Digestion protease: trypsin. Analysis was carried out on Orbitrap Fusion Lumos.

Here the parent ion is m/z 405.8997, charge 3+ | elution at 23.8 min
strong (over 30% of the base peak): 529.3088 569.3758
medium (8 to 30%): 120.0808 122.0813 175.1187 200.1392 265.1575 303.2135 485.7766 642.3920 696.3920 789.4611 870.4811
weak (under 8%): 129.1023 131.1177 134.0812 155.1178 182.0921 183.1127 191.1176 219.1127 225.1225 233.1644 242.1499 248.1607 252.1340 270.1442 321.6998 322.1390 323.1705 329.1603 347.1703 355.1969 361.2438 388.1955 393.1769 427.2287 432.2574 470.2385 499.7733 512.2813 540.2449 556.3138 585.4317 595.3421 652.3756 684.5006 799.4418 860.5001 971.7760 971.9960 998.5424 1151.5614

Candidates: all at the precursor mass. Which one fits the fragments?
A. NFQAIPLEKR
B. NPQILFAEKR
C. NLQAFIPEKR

C - NLQAFIPEKR.

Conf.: 99%
Peak annotations: immonium F (120.0808), y1 (175.1187), AF-CO internal (191.1176), a2 (200.1392), AF internal (219.1127), LQ internal (242.1499), y4^2 (265.1575), y2 (303.2135), y5^2 (321.6998), QAF internal (347.1703), PEK internal (355.1969), b4 (427.2287), y3 (432.2574), y8-H2O^2 (485.7766), y4-NH3 (512.2813), y4 (529.3088), y5 (642.3920), y6 (789.4611), y7 (860.5001)